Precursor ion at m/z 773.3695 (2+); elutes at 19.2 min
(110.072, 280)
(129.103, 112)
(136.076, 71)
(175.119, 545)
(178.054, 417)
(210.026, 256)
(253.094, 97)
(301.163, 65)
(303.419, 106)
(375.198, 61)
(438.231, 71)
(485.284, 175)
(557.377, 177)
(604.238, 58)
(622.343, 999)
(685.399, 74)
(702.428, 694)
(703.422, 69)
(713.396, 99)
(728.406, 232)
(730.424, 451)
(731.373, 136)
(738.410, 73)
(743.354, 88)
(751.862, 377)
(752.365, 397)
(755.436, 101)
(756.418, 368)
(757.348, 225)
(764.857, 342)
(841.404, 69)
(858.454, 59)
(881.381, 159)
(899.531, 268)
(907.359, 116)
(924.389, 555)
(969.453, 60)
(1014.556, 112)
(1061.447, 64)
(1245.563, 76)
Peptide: (carb)-TRFETMDHPVNR - 25%
Precursor neutral mass: 1544.724 Da
Ion assignments: imm H at 110.072, y1+ at 175.119, b2+ at 301.163, y4+ at 485.284, y5+ at 622.343, p-NH3++ at 764.857, b7-NH3+ at 907.359, b7+ at 924.389, y8+ at 969.453, b8+ at 1061.447, y10+ at 1245.563

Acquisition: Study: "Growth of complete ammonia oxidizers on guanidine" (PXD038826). In terms of species, the sample is from Candidatus Nitrospira inopinata. The protease here was trypsin. Fragmentation: HCD; instrument: Q Exactive HF.